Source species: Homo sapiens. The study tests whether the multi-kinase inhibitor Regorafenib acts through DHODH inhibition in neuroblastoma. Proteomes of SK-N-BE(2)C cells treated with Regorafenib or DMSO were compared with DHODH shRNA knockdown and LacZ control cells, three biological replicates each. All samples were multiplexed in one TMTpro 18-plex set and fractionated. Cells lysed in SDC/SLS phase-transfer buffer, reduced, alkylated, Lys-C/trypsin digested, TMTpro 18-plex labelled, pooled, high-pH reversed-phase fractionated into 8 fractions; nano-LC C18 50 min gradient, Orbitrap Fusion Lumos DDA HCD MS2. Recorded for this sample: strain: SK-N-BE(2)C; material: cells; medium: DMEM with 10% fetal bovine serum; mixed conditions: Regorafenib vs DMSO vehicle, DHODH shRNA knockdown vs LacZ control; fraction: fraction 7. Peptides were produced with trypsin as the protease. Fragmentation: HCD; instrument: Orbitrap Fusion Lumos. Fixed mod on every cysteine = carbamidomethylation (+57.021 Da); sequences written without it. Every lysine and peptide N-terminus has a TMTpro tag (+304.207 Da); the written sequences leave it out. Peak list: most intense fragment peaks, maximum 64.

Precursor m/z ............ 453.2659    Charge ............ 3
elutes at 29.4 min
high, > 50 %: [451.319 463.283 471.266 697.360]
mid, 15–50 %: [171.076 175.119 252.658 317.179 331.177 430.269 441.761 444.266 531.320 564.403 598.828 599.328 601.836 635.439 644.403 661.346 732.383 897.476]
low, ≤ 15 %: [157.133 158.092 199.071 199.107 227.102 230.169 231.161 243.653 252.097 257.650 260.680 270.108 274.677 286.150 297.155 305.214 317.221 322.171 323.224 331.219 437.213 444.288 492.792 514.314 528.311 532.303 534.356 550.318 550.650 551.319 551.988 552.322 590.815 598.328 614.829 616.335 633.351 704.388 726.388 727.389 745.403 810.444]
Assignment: RSLPEPAQR
Probability correct: 0.99
Lower-ranked matches: n/a
Modified residues: only the fixed ones | Theoretical neutral mass: 1356.7798 Da | Intensity explained: 32% | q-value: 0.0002 | Protein: Midasin (MDN1, Q9NU22) | Position in protein: 3212-3220 | Species: Homo sapiens | Neutral mass: 1356.776 Da | Order taken from the database: P4-E5
Ion assignments: 158.092 [y1-NH3], 175.119 [y1], 231.161 [b1++], 274.677 [b2++], 286.150 [y2-NH3], 297.155 [internal PAQ], 305.214 [whole tag], 331.219 [b3++], 444.266 [b5++], 471.266 [y4], 492.792 [b6++], 528.311 [b7++], 531.320 [b2-NH3], 644.403 [b3-NH3], 697.360 [y6], 810.444 [y7], 897.476 [y8]